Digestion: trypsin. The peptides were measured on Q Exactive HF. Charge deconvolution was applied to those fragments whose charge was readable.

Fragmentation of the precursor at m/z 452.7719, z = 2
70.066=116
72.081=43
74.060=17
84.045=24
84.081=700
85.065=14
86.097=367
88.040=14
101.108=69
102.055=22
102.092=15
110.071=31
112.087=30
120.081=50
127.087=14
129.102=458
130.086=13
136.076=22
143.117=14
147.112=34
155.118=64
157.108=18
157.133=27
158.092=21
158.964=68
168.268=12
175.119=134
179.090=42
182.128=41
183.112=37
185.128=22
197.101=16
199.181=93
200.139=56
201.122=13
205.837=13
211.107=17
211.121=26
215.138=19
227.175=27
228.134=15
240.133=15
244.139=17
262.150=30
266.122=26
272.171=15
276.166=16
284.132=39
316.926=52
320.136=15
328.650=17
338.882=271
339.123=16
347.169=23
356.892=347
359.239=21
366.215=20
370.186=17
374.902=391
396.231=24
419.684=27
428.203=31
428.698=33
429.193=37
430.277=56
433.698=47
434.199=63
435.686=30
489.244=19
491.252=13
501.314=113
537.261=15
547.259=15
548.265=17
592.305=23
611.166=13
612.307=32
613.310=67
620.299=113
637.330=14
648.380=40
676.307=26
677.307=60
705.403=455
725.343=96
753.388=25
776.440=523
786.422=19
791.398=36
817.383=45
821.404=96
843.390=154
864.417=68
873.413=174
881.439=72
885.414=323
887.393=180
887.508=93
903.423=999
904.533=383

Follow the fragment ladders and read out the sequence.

The uncharged mass of the precursor at m/z 452.7719 (2+) is 903.529 Da.

y ions read from the C-terminal end; the starting point is water plus a proton (19.018):
y1 175.119: +156.101 = R
y3 359.239: +184.120 = a gap, perhaps A + L/I
y4 430.277: +71.038 = A
y5 501.314: +71.037 = A
y6 648.380: +147.066 = F
y7 705.403: +57.023 = G
y8 776.440: +71.037 = A
From the last y ion up to MH+: 128.10 = K

Reading, N- to C-terminus: KAGFAA(184.120 Da)R (unresolved stretches are given as masses).

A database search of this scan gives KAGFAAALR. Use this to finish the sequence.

184.120: AL, 184.121 by calculation
Its calculated mass is 903.529 Da, and the precursor gives 903.529.

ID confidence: 99%
Peak identities:
ion	m/z
Imm-K-NH3	84.081
y8	776.440
y7	705.403
parent	904.533
Imm-L/I	86.097
y1	175.119
y5	501.314
a1	101.108
b2	200.139
y4	430.277
Imm-F	120.081
b2-H2O	182.128
y6	648.380
b2-NH3	183.112
Imm-R-NH3	112.087
int AGFA	347.169
y1-NH3	158.092
y3	359.239
y1-H2O	157.108
b3-NH3	240.133